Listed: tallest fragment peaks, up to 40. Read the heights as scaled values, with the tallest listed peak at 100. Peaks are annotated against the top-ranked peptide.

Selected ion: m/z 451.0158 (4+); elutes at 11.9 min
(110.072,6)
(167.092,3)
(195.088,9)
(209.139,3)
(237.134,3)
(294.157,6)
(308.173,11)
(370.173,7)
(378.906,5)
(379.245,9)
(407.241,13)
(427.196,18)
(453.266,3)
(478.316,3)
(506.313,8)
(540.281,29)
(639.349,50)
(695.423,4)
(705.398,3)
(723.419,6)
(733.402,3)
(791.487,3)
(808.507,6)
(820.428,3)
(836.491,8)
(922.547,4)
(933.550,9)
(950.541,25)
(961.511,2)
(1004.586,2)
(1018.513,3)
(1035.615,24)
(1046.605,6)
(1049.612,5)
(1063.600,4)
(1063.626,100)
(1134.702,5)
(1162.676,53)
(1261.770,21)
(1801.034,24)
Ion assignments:
  540.281 y(4)
  639.349 y(5)
  950.541 b(8)
  1063.600 b(9)
  1162.676 b(10)
  1261.770 b(11)
  1046.605 b(9)-NH3
  1035.615 a(9)
  1801.034 parent
  110.072 immonium H
Putative peptide: TIPQM(+15.99)LIHLVVRDHI
Reliability: 40%

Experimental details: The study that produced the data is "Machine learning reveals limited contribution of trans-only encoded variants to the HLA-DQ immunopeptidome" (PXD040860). The biological material was derived from Homo sapiens. Sample conditions: run type: fraction series; strain: IHW09061; material: HLA-homozygous B lymphoblastoid cells; medium: RPMI with 15% fetal bovine serum and sodium pyruvate; extract: HLA-DQ-bound peptides (SPVL3 antibody affinity eluate); fraction: RP-HPLC fraction 20. Take into account that no protease digestion was applied to these peptides. Acquired on TripleTOF 5600.